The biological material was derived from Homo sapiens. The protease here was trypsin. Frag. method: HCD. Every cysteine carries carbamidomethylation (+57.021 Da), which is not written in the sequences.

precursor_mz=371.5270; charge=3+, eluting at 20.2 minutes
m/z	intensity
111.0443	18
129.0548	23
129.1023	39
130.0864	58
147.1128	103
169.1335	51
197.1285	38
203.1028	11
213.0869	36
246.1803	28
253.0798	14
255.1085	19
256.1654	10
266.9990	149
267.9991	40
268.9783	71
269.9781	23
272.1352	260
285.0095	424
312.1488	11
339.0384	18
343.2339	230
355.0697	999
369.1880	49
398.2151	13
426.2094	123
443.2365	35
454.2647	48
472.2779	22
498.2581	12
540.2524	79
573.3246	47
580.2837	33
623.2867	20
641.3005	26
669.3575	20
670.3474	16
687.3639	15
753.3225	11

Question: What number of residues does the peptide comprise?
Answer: 10 residues long.

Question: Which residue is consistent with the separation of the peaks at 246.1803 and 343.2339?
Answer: The distance between the peaks is 97.0536, which fits the residue mass of proline (P), 97.0528.

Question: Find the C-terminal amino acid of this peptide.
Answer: Lysine (K).

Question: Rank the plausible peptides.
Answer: RDPGNTEPVK
Assignment confidence: very strong

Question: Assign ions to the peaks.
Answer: 272.1352 [b2] | 343.2339 [y3] | 426.2094 [b4] | 147.1128 [y1] | 540.2524 [b5] | 130.0864 [y1-NH3] | 369.1880 [b3] | 454.2647 [y4-H2O] | 573.3246 [y5] | 129.1023 [y1-H2O] | 246.1803 [y2] | 641.3005 [b6] | 472.2779 [y4] | 669.3575 [y6-H2O] | 623.2867 [b6-H2O] | 255.1085 [b2-NH3] | 687.3639 [y6] | 398.2151 [a4] | 312.1488 [b6-H2O^2] | 753.3225 [b7-NH3]

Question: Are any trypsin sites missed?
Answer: The missed-cleavage count is 1, with no cut after R1.